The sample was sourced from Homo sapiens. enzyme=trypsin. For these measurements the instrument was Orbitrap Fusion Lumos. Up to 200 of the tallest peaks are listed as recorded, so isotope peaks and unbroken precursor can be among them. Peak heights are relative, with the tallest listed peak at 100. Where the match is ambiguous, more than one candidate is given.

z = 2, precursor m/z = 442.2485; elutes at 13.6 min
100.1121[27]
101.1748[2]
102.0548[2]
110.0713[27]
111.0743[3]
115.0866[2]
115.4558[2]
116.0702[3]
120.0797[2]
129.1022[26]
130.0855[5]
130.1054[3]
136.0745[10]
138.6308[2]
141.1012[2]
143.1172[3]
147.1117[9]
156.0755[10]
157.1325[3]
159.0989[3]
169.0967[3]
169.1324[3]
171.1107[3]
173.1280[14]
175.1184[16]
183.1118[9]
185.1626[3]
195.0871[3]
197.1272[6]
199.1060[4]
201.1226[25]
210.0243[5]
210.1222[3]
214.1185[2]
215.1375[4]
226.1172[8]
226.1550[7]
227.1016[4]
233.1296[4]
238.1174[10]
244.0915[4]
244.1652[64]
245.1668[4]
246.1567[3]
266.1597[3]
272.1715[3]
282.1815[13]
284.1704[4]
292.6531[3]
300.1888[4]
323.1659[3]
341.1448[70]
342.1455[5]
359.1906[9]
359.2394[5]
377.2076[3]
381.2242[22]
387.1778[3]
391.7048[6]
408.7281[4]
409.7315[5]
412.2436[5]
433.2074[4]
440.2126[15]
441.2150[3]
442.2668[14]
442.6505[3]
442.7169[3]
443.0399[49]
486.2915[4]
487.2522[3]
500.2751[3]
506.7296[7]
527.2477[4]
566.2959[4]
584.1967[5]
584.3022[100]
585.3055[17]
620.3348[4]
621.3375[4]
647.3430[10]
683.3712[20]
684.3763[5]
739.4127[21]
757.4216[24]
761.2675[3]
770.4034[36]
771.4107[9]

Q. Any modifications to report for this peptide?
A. No modification to report.

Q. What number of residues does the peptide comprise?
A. Number of residues: 8.

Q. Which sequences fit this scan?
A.
1. ISVPQDPK, 0.99

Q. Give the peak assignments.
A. 147.1117 [y1] | 244.1652 [y2] | 359.1906 [y3] | 487.2522 [y4] | 584.3022 [y5] | 292.6531 [y5²⁺] | 683.3712 [y6] | 770.4034 [y7] | 201.1226 [b2] | 300.1888 [b3] | 129.1022 [y1-H2O] | 130.0855 [y1-NH3] | 226.1550 [y2-H2O] | 566.2959 [y5-H2O] | 183.1118 [b2-H2O] | 282.1815 [b3-H2O] | 173.1280 [a2] | 169.1324 [int(VP-CO)] | 197.1272 [int(VP)] | 226.1172 [int(PQ)] | 244.0915 [int(QD)] | 341.1448 [int(PQD)] | 440.2126 [int(VPQD)] | 130.1054 [y1-H2O 13C] | 245.1668 [y2 13C] | 342.1455 [int(PQD) 13C] | 441.2150 [int(VPQD) 13C] | 585.3055 [y5 13C] | 684.3763 [y6 13C] | 771.4107 [y7 13C]

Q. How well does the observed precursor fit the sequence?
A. Using the theoretical m/z of 442.2478, one obtains an error of +1.5 ppm.